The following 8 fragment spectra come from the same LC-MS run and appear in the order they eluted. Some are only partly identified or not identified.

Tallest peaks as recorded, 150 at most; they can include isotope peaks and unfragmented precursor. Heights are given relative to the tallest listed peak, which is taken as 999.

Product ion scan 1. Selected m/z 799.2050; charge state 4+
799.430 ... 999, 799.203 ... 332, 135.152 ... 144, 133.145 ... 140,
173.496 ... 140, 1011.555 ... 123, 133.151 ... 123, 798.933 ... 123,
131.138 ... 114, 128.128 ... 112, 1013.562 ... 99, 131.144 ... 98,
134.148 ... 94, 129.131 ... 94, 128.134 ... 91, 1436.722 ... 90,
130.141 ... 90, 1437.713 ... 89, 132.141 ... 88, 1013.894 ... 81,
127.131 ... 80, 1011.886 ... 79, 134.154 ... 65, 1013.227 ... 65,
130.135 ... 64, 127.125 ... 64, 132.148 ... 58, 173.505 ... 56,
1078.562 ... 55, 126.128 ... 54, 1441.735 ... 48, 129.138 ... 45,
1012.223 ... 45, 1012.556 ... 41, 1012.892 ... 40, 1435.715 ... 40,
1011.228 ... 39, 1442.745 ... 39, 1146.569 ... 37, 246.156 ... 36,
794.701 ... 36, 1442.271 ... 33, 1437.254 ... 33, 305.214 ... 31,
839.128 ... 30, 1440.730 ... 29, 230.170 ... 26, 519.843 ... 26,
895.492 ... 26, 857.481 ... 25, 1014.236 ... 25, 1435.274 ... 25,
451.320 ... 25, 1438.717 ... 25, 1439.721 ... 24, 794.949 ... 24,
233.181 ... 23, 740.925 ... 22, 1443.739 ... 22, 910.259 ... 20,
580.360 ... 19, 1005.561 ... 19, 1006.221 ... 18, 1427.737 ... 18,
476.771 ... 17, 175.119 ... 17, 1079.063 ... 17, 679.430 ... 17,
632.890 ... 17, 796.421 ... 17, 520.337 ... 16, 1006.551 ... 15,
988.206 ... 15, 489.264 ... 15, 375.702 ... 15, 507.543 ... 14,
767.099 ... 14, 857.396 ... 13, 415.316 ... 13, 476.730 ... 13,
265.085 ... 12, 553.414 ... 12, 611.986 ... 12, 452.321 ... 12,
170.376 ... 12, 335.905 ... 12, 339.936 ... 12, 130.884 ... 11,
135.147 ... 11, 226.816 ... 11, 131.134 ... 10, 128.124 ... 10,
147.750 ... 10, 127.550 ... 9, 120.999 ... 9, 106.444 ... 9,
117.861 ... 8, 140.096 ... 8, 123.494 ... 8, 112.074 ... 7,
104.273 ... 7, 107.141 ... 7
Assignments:
- reporter, 126.128
- reporter, 127.125
- reporter, 127.131
- reporter, 128.124
- reporter, 128.128
- reporter, 128.134
- reporter, 129.131
- reporter, 129.138
- reporter, 130.135
- reporter, 130.141
- reporter, 131.134
- reporter, 131.138
- reporter, 131.144
- reporter, 132.141
- reporter, 132.148
- reporter, 133.145
- reporter, 133.151
- reporter, 134.148
- reporter, 134.154
- reporter, 135.147
- reporter, 135.152
- intact tag, 305.214
- y(1), 451.320
- y(1) 13C, 452.321
- b(4)^2, 519.843
- y(2), 580.360
- b(6)^2, 632.890
- y(3), 679.430
- b(8)^2, 740.925
- b(12)^3, 767.099
- parent-18^4, 794.701
- parent-17^4, 794.949
- parent^4, 799.203
- b(14)^3, 839.128
- y(9)^2, 857.481
- y(5), 895.492
- y(13)^2, 1078.562
- y(13)^2 13C, 1079.063
Candidates:
1. [TMTpro]-SLTK[TMTpro]PETDK[TMTpro]EQESEVEK[TMTpro] (confidence 0.90)
Matched intensity: 44%; Protein's organism: Mus musculus; Order not fixed by the main ion series: S1-K4, P5-E6, T7-D8, K9-E12, S13-E14

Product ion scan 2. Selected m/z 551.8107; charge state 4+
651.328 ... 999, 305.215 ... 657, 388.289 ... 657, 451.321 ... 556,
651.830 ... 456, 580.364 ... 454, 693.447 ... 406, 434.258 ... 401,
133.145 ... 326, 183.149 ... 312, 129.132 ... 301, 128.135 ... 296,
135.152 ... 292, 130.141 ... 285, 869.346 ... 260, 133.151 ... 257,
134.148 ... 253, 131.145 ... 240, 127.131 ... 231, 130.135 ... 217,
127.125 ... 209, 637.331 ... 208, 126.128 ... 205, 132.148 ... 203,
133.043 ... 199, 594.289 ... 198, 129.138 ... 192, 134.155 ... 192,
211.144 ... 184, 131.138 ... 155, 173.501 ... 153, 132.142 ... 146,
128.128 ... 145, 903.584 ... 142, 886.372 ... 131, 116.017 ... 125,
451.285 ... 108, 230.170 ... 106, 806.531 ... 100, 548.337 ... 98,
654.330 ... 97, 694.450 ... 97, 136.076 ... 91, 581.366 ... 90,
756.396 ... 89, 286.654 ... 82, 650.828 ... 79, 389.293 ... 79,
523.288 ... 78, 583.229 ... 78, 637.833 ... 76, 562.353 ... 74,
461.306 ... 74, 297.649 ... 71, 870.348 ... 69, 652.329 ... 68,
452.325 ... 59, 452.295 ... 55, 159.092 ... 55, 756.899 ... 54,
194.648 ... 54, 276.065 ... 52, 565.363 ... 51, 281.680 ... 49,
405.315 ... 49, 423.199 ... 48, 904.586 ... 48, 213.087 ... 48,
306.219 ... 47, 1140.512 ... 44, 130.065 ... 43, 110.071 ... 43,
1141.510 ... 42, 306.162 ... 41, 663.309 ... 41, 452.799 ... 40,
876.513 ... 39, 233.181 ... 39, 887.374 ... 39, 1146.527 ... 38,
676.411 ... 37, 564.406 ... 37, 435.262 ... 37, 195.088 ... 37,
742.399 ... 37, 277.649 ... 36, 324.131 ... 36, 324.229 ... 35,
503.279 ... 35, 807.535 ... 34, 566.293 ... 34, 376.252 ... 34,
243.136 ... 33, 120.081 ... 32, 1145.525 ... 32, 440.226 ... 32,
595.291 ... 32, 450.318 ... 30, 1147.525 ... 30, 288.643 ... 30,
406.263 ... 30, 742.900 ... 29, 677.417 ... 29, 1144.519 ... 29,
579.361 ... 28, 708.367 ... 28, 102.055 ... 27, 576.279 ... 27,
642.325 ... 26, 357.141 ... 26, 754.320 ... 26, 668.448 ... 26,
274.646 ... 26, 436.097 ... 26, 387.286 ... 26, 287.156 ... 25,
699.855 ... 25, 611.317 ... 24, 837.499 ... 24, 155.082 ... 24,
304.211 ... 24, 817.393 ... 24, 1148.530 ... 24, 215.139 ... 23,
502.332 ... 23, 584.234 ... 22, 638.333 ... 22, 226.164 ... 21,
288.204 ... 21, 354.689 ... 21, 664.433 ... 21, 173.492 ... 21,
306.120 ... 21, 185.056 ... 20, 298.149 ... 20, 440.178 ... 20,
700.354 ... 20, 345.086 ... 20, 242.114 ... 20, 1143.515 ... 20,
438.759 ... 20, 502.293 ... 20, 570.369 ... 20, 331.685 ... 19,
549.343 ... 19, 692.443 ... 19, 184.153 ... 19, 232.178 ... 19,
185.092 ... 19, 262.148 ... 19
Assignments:
- imm. E, 102.055
- reporter, 126.128
- reporter, 127.125
- reporter, 127.131
- reporter, 128.128
- reporter, 128.135
- reporter, 129.132
- reporter, 129.138
- reporter, 130.135
- reporter, 130.141
- reporter, 131.138
- reporter, 131.145
- reporter, 132.142
- reporter, 132.148
- imm. C(cam), 133.043
- reporter, 133.145
- reporter, 133.151
- reporter, 134.148
- reporter, 134.155
- reporter, 135.152
- internal-PL-28, 183.149
- internal-PL-28 13C, 184.153
- internal-PL, 211.144
- internal-LE-28, 215.139
- y(1)^2, 226.164
- internal-LE, 243.136
- internal-C[Carbamidomethyl]D, 276.065
- y(2)-18^2, 281.680
- intact tag, 305.215
- intact tag 13C, 306.219
- internal-PLL, 324.229
- a(1), 406.263
- b(1), 434.258
- b(1) 13C, 435.262
- internal-C[Carbamidomethyl]C[Carbamidomethyl]D, 436.097
- y(1), 451.321
- y(5)^2, 452.295
- y(1) 13C, 452.325
- y(5)^2 13C, 452.799
- internal-DK[TMTpro], 548.337
- internal-DK[TMTpro] 13C, 549.343
- y(2)-18, 562.353
- a(2), 566.293
- b(2)-18, 576.279
- y(2), 580.364
- y(2) 13C, 581.366
- b(2), 594.289
- b(2) 13C, 595.291
- b(5)-18^2, 642.325
- b(5)^2, 651.328
- b(5)^2 13C, 651.830
- b(5)^2 13C2, 652.329
- y(6)^2, 668.448
- y(3), 693.447
- y(3) 13C, 694.450
- b(6)^2, 699.855
- b(6)^2 13C, 700.354
- internal-C[Carbamidomethyl]DK[TMTpro], 708.367
- b(3), 754.320
- b(7)^2, 756.396
- b(7)^2 13C, 756.899
- y(4), 806.531
- y(4) 13C, 807.535
- b(4), 869.346
- b(4) 13C, 870.348
- y(5), 903.584
- y(5) 13C, 904.586
Candidates:
1. [TMTpro]-EC[Carbamidomethyl]C[Carbamidomethyl]DK[TMTpro]PLLEK[TMTpro] (confidence 0.99)
Matched intensity: 72%; Protein's organism: Bos taurus; Order not fixed by the main ion series: none

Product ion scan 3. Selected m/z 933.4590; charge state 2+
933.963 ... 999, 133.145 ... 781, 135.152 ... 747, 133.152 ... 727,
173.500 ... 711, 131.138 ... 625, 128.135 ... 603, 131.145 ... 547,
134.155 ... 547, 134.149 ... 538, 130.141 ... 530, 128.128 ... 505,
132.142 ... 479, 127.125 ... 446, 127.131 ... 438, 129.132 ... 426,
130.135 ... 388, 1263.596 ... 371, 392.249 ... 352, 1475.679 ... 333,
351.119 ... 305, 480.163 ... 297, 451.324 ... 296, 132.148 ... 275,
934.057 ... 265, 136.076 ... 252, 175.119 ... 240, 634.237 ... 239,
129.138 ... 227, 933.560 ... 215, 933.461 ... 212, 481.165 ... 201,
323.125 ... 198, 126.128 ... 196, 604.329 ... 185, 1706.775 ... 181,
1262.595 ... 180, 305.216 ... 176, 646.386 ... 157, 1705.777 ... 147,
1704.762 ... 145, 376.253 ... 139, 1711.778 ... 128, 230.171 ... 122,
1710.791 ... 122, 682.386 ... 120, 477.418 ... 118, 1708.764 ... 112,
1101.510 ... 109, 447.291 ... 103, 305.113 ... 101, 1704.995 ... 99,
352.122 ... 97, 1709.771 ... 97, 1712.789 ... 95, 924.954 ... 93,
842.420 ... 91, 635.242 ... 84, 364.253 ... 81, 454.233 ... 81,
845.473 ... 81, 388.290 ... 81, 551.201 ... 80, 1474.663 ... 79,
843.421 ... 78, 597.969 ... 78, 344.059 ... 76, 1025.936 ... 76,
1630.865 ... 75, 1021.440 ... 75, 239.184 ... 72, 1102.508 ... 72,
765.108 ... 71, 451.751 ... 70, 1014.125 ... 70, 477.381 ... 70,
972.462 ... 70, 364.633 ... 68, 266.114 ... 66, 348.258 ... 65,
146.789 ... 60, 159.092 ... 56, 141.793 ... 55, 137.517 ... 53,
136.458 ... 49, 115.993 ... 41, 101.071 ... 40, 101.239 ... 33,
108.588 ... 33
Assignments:
- imm. Q, 101.071
- reporter, 126.128
- reporter, 127.125
- reporter, 127.131
- reporter, 128.128
- reporter, 128.135
- reporter, 129.132
- reporter, 129.138
- reporter, 130.135
- reporter, 130.141
- reporter, 131.138
- reporter, 131.145
- reporter, 132.142
- reporter, 132.148
- reporter, 133.145
- reporter, 133.152
- reporter, 134.149
- reporter, 134.155
- reporter, 135.152
- imm. W, 159.092
- y(1), 175.119
- intact tag, 305.216
- a(1), 364.253
- b(1), 392.249
- b(3), 604.329
- b(5), 845.473
- parent-17^2, 924.954
- parent^2, 933.461
- y(8), 1021.440
- y(10), 1262.595
- y(12), 1474.663
Candidates:
1. [TMTpro]-SPDLQGSWQWSDR (confidence 0.90)
Matched intensity: 56%; Protein's organism: Mus musculus; Order not fixed by the main ion series: P2-D3, L4-Q5, G6-D12

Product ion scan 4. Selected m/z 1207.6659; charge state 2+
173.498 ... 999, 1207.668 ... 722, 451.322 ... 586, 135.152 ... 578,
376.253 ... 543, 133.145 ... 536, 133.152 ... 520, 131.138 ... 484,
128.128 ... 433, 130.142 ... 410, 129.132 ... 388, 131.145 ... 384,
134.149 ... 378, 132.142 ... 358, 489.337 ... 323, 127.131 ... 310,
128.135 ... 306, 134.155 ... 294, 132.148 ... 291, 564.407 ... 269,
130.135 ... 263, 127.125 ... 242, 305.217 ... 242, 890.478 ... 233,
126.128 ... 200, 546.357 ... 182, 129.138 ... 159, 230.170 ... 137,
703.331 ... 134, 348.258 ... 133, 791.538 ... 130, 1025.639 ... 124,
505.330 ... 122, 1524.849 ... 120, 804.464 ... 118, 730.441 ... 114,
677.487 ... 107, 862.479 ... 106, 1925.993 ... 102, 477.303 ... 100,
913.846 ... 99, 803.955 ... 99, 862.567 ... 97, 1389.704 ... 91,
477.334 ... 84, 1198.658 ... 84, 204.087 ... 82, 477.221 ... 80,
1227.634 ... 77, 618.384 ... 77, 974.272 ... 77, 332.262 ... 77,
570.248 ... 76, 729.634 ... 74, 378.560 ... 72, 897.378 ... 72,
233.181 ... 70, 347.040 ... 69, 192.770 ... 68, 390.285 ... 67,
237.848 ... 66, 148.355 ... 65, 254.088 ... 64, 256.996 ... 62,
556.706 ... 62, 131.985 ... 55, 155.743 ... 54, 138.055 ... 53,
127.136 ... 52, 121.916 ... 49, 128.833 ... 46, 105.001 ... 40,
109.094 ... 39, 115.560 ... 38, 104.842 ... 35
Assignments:
- reporter, 126.128
- reporter, 127.125
- reporter, 127.131
- reporter, 127.136
- reporter, 128.128
- reporter, 128.135
- reporter, 129.132
- reporter, 129.138
- reporter, 130.135
- reporter, 130.142
- reporter, 131.138
- reporter, 131.145
- reporter, 132.142
- reporter, 132.148
- reporter, 133.145
- reporter, 133.152
- reporter, 134.149
- reporter, 134.155
- reporter, 135.152
- intact tag, 305.217
- a(1), 348.258
- b(1), 376.253
- y(1), 451.322
- b(2), 489.337
- b(3), 546.357
- y(2), 564.407
- y(8)-18^2, 618.384
- y(3), 677.487
- b(5), 730.441
- y(4), 791.538
- a(6), 862.479
- y(5), 862.567
- b(6), 890.478
- y(6), 1025.639
- parent-18^2, 1198.658
- parent^2, 1207.668
- b(11), 1389.704
- y(11), 1524.849
- y(15), 1925.993
Candidates:
1. [TMTpro]-ALGPSC[Carbamidomethyl]PSSEVYANLIK[TMTpro] (confidence 0.99)
Matched intensity: 75%; Protein's organism: Mus musculus; Order not fixed by the main ion series: P4-S5, P7-V11

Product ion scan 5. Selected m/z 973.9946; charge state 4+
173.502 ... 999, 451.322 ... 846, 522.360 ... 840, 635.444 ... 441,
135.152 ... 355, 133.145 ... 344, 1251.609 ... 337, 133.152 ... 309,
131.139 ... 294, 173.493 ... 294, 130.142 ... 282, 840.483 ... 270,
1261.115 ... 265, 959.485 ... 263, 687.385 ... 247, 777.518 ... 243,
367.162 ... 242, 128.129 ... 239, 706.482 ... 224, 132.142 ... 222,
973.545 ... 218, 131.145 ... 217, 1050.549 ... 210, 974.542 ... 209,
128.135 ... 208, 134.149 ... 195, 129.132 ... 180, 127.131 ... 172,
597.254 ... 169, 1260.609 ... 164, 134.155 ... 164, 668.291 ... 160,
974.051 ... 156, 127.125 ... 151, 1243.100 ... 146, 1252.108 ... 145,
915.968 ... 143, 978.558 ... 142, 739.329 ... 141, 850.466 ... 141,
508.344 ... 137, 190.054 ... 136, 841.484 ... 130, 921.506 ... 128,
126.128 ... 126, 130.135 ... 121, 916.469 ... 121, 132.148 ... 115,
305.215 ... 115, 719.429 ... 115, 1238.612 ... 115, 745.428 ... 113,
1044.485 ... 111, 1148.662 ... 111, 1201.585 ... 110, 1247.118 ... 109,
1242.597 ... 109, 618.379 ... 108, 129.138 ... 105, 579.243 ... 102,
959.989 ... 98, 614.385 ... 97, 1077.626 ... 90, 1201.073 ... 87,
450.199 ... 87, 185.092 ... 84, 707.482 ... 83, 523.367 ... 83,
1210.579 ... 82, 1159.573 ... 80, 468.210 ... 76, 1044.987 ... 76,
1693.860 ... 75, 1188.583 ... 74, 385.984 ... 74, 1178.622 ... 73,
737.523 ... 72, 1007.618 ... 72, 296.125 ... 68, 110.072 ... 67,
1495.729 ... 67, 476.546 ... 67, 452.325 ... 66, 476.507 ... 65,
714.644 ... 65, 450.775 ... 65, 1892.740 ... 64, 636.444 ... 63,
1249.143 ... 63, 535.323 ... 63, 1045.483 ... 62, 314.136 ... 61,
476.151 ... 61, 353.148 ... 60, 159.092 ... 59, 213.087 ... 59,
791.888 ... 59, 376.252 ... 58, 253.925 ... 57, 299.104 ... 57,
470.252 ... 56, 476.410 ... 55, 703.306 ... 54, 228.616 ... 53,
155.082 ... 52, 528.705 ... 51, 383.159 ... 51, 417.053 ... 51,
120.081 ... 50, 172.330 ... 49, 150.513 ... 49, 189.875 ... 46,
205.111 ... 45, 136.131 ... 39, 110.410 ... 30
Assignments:
- imm. H, 110.072
- reporter, 126.128
- reporter, 127.125
- reporter, 127.131
- reporter, 128.129
- reporter, 128.135
- reporter, 129.132
- reporter, 129.138
- reporter, 130.135
- reporter, 130.142
- reporter, 131.139
- reporter, 131.145
- reporter, 132.142
- reporter, 132.148
- reporter, 133.145
- reporter, 133.152
- reporter, 134.149
- reporter, 134.155
- reporter, 135.152
- internal-PG, 155.082
- internal-SP, 185.092
- internal-PD, 213.087
- internal-PDT-18, 296.125
- intact tag, 305.215
- internal-PDT, 314.136
- internal-PGPD, 367.162
- b(1), 376.252
- y(1), 451.322
- y(1) 13C, 452.325
- internal-PGPDT, 468.210
- y(2), 522.360
- y(2) 13C, 523.367
- internal-PGPDTE, 597.254
- b(3), 618.379
- y(3), 635.444
- y(3) 13C, 636.444
- y(11)^2, 687.385
- y(4), 706.482
- y(4) 13C, 707.482
- b(4), 719.429
- y(5), 777.518
- b(5), 850.466
- b(14)^2, 915.968
- b(14)^2 13C, 916.469
- b(6), 921.506
- b(15)^2, 959.485
- b(15)^2 13C, 959.989
- y(7), 1007.618
- b(7), 1050.549
- b(19)^2, 1159.573
- b(20)-18^2, 1201.073
- b(21)-18^2, 1251.609
- b(21)-18^2 13C, 1252.108
- b(21)^2, 1260.609
- b(21)^2 13C, 1261.115
- b(11), 1495.729
- b(13), 1693.860
Candidates:
1. [TMTpro]-ALETMAEQTTDVVHSPSTDTTPGPDTEAALAK[TMTpro] (confidence 0.99)
Matched intensity: 63%; Protein's organism: Mus musculus; Order not fixed by the main ion series: L2-E3, Q8-D11, P16-D19, P22-D25, T26-E27

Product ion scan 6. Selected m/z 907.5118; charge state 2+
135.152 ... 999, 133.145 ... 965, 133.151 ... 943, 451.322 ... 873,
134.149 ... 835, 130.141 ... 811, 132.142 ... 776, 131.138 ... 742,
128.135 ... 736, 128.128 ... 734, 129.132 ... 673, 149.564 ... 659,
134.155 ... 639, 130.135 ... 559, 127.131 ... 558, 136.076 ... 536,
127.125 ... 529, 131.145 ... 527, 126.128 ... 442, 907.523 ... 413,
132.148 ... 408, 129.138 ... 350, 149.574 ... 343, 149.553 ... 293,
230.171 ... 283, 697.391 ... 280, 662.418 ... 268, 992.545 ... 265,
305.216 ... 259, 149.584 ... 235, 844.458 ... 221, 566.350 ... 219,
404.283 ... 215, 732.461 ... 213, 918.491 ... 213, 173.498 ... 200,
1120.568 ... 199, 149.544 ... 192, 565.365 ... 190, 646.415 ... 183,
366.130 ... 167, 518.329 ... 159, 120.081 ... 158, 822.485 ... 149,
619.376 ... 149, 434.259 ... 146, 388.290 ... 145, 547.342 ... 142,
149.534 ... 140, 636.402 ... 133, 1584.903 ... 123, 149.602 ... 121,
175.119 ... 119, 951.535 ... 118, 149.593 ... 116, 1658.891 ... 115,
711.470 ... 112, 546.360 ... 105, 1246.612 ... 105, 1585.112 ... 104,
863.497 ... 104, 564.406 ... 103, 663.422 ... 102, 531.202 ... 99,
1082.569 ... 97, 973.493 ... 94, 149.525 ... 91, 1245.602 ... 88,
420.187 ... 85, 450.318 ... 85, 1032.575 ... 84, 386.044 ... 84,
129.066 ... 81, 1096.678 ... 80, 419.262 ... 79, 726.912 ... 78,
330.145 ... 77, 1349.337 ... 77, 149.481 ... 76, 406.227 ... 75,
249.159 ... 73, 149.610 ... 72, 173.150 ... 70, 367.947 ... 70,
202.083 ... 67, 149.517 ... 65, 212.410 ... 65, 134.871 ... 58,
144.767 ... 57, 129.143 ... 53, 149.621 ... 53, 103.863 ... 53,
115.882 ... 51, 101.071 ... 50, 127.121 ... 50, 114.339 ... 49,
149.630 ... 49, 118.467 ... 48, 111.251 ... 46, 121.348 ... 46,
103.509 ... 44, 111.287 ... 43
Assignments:
- imm. Q, 101.071
- reporter, 126.128
- reporter, 127.121
- reporter, 127.125
- reporter, 127.131
- reporter, 128.128
- reporter, 128.135
- reporter, 129.132
- reporter, 129.138
- reporter, 129.143
- reporter, 130.135
- reporter, 130.141
- reporter, 131.138
- reporter, 131.145
- reporter, 132.142
- reporter, 132.148
- reporter, 133.145
- reporter, 133.151
- reporter, 134.149
- reporter, 134.155
- reporter, 135.152
- intact tag, 305.216
- b(1), 404.283
- y(1), 451.322
- y(2), 565.365
- b(3), 619.376
- y(3), 636.402
- b(4), 732.461
- y(4), 822.485
- b(5), 863.497
- y(5), 951.535
- b(6), 992.545
- y(6), 1082.569
Candidates:
1. [TMTpro]-VSQLMEWANK[TMTpro] (confidence 0.99)
Matched intensity: 62%; Protein's organism: Mus musculus; Order not fixed by the main ion series: S2-Q3

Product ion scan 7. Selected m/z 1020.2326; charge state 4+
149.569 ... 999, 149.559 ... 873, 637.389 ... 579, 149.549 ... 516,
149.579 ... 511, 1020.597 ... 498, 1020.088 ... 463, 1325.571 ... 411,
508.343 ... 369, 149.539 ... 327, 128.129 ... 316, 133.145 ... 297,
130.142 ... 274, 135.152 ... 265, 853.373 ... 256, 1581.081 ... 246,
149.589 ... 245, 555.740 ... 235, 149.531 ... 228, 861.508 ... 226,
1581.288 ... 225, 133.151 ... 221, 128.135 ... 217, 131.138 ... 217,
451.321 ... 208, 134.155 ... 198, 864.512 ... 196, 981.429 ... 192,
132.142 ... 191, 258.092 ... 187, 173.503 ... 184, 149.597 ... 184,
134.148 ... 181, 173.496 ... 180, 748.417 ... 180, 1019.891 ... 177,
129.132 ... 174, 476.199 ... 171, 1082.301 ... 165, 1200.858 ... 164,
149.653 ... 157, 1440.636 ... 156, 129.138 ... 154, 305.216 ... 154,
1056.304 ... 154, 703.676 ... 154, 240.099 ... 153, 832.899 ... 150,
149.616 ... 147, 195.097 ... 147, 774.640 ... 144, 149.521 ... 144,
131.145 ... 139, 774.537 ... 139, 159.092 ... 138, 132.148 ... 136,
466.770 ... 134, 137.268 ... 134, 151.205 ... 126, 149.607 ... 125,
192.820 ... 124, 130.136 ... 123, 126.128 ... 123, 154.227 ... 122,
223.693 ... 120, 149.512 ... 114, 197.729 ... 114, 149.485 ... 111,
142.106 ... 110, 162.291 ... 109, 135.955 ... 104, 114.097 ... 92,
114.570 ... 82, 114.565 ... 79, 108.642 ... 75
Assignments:
- reporter, 126.128
- reporter, 128.129
- reporter, 128.135
- reporter, 129.132
- reporter, 129.138
- reporter, 130.136
- reporter, 130.142
- reporter, 131.138
- reporter, 131.145
- reporter, 132.142
- reporter, 132.148
- reporter, 133.145
- reporter, 133.151
- reporter, 134.148
- reporter, 134.155
- reporter, 135.152
- intact tag, 305.216
- y(1), 451.321
- y(2), 508.343
- y(3), 637.389
- b(5), 853.373
- y(5), 864.512
- b(6), 981.429
- b(9), 1325.571
Candidates:
1. [TMTpro]-DGC[Carbamidomethyl]SEQESQPC[Carbamidomethyl]AFIGIGNSDQEMQQLNLEGK[TMTpro] (confidence 0.60)

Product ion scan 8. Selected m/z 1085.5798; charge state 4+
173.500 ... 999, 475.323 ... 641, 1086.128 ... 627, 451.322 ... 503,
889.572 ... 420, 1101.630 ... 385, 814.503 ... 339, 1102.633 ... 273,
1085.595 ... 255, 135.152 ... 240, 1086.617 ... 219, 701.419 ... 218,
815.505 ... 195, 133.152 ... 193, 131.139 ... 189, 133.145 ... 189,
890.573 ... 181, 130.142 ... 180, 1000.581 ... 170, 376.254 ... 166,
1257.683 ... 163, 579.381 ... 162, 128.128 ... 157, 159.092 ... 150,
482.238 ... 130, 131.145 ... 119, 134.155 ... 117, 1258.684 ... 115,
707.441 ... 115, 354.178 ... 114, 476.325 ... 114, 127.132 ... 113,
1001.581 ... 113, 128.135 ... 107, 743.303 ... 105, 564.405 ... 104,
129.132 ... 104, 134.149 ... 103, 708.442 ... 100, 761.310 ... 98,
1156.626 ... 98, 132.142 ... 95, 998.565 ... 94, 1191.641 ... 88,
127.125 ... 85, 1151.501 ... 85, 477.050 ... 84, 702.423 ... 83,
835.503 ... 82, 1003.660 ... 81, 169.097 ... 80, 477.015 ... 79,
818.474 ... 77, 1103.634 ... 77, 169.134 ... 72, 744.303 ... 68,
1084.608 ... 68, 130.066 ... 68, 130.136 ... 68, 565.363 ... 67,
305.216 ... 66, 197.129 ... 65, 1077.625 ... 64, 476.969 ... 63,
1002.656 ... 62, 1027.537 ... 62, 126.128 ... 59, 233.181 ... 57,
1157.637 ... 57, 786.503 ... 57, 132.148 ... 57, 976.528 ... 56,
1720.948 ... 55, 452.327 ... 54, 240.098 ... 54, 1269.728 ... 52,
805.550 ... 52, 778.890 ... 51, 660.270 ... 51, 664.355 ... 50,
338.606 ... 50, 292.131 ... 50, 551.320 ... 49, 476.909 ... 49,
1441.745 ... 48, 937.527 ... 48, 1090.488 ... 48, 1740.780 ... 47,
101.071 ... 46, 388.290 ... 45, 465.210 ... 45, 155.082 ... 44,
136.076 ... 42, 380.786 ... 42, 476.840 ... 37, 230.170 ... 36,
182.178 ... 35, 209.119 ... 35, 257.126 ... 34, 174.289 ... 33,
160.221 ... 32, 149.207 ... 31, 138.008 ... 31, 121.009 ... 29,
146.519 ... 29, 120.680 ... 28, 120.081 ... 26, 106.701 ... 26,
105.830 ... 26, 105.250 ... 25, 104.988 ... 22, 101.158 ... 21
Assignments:
- imm. Q, 101.071
- reporter, 126.128
- reporter, 127.125
- reporter, 127.132
- reporter, 128.128
- reporter, 128.135
- reporter, 129.132
- reporter, 130.136
- reporter, 130.142
- reporter, 131.139
- reporter, 131.145
- reporter, 132.142
- reporter, 132.148
- reporter, 133.145
- reporter, 133.152
- reporter, 134.149
- reporter, 134.155
- reporter, 135.152
- imm. Y, 136.076
- internal-GP, 155.082
- imm. W, 159.092
- internal-PA, 169.097
- internal-VP-28, 169.134
- internal-VP, 197.129
- internal-QQ, 257.126
- internal-YQ, 292.131
- intact tag, 305.216
- internal-PAGQ, 354.178
- b(1), 376.254
- y(1), 451.322
- y(1) 13C, 452.327
- b(2), 475.323
- b(2) 13C, 476.325
- internal-PAGQQ, 482.238
- internal-PVLGPS, 551.320
- y(2), 579.381
- b(4), 701.419
- b(4) 13C, 702.423
- y(3), 707.441
- y(3) 13C, 708.442
- a(5), 786.503
- b(5), 814.503
- b(5) 13C, 815.505
- y(4)-17, 818.474
- y(4), 835.503
- y(5), 998.565
- b(6), 1000.581
- b(6) 13C, 1001.581
- y(17)-18^2, 1027.537
- b(7), 1101.630
- b(7) 13C, 1102.633
- b(7) 13C2, 1103.634
- y(7), 1156.626
- y(7) 13C, 1157.637
- y(8), 1257.683
- y(8) 13C, 1258.684
- b(9), 1269.728
Candidates:
1. [TMTpro]-AVPEIWTPAGQQSSTTPVLGPSSTANSITASYQQQK[TMTpro] (confidence 0.90)
Matched intensity: 59%; Protein's organism: Mus musculus; Order not fixed by the main ion series: P3-E4, P8-A9, G10-I28, A30-S31
Further peaks fit a co-eluting peptide: [TMTpro]-TEEALQLYNQIIK[TMTpro] (2+), giving y(2) 564.405, b(3) 664.355, y(4) 805.550, b(6) 976.528, b(12) 1720.948

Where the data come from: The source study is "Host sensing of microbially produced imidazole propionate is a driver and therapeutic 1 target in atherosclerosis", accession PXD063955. The sample was prepared from Mus musculus. For digestion, trypsin was used. Tandem mass spectra were obtained on Orbitrap Fusion by means of HCD fragmentation.